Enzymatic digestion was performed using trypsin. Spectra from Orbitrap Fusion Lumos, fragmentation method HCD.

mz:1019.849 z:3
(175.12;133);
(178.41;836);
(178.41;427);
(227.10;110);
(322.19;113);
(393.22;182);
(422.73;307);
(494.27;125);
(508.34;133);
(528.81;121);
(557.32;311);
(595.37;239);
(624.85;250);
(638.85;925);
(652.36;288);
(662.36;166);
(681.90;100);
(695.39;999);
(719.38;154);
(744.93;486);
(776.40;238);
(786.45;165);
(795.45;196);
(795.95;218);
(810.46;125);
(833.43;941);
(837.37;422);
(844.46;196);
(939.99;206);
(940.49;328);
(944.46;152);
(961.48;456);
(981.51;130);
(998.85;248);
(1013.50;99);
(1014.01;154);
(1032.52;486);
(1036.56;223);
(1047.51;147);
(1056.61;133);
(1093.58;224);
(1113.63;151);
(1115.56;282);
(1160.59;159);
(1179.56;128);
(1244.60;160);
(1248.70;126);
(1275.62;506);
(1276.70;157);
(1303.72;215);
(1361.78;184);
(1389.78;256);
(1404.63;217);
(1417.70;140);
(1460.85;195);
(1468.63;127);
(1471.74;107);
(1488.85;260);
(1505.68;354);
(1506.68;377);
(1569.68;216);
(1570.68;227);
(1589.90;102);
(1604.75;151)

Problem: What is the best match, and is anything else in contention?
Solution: [TMTpro]-RPNGDIVGYLVTC[Carbamidomethyl]EM[Oxidation]AQGGGPATAFR
Probability correct: 0.99

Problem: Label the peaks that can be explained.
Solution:
ion	m/z
y1	175.12
y2	322.19
y3	393.22
b5++	422.73
y4	494.27
b7++	528.81
b8++	557.32
b9++	638.85
y6	662.36
b10++	695.39
y7	719.38
b11++	744.93
y8	776.40
b12-H2O++	786.45
b12++	795.45
b12++ M+1	795.95
y9	833.43
b5	844.46
b14++	939.99
b14++ M+1	940.49
y10-NH3	944.46
y10	961.48
b15++	1013.50
b15++ M+1	1014.01
y11	1032.52
b7	1056.61
b8	1113.63
y12-CH4SO	1115.56
y12	1179.56
y13-CH4SO	1244.60
a9	1248.70
b9	1276.70
a10	1361.78
b10	1389.78
y14-CH4SO	1404.63
a11	1460.85
y14	1468.63
b11	1488.85
y15-CH4SO	1505.68
y15-CH4SO M+1	1506.68
y15	1569.68
y15 M+1	1570.68
b12	1589.90
y16-CH4SO	1604.75